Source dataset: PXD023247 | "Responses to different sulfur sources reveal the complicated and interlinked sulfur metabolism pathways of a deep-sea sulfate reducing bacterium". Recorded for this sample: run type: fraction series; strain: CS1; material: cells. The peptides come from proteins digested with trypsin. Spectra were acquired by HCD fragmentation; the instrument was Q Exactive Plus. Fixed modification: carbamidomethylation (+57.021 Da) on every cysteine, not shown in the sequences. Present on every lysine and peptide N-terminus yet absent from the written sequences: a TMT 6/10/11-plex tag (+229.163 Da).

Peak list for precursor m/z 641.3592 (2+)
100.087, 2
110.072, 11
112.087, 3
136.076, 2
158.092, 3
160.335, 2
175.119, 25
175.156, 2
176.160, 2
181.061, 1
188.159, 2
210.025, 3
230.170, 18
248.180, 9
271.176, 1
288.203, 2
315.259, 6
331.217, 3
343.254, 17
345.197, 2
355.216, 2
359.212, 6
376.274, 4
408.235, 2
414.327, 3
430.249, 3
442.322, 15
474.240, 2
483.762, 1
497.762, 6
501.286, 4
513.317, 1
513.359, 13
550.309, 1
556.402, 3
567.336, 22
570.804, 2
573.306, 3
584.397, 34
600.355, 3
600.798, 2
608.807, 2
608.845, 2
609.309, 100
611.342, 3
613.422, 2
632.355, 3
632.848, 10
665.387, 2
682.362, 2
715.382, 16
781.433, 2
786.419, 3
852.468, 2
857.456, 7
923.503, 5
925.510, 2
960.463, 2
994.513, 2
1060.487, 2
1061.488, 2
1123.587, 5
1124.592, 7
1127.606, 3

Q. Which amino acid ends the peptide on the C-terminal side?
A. Arginine (R).

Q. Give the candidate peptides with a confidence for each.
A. EAAVDAAHLR (almost certain, 99%)

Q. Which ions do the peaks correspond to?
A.
m/z 175.119: y1
m/z 288.203: y2
m/z 567.336: y5
m/z 682.362: y6
m/z 781.433: y7
m/z 852.468: y8
m/z 923.503: y9
m/z 359.212: b1
m/z 430.249: b2
m/z 501.286: b3
m/z 600.355: b4
m/z 715.382: b5
m/z 786.419: b6
m/z 857.456: b7
m/z 994.513: b8
m/z 497.762: b8^2
m/z 158.092: y1-17
m/z 271.176: y2-17
m/z 408.235: y3-17
m/z 550.309: y5-17
m/z 331.217: a1
m/z 632.355: precursor-18^2
m/z 632.848: precursor-17^2
m/z 110.072: imm H
m/z 112.087: imm R-17
m/z 230.170: intact tag

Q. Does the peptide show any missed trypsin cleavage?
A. There are none.

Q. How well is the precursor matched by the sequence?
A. The expected m/z is 641.3593, making the error -0.1 ppm.

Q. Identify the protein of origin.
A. Multidrug efflux RND transporter permease subunit (E8L03_16125, A0ABX6NIG8), residues 960 to 969; number of other genes with the same peptide: 1.

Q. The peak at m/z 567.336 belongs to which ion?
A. For m/z 567.336, the assignment is y5: the last 5 residues (AAHLR), charge 1+.